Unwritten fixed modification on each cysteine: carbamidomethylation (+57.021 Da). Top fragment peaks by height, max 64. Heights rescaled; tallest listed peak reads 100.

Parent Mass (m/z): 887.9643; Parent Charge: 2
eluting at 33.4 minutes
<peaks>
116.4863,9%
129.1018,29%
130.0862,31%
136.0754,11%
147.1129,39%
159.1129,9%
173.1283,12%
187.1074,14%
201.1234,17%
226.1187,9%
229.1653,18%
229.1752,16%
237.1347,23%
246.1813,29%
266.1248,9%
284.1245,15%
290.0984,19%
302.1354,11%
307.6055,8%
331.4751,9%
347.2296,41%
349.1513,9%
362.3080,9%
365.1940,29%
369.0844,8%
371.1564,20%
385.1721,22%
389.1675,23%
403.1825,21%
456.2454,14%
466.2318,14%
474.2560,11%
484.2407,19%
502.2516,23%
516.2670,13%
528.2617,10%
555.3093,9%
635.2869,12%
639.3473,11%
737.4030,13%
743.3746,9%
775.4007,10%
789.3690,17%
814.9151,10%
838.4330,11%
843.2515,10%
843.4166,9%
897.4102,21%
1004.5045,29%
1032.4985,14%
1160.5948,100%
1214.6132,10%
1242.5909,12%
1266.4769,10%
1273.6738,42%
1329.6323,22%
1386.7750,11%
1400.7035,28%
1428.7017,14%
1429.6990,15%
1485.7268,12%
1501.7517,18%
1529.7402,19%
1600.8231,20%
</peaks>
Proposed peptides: unknown
Neutral mass: 1773.914 Da

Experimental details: Proteins were proteolysed with trypsin. Acquired on Q Exactive.